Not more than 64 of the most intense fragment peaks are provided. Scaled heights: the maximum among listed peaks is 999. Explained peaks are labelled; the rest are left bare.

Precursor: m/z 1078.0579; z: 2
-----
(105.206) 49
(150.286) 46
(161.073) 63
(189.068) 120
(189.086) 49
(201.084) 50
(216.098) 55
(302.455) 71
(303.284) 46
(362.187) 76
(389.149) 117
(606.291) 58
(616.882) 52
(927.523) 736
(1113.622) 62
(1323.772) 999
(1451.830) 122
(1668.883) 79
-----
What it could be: unassigned
Precursor neutral mass: 2154.101 Da

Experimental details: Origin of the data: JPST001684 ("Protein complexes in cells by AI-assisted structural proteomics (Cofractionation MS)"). The material is from Bacillus subtilis subsp. subtilis str. 168. The sample: strain: 168. Digested with trypsin. Measured on Q Exactive.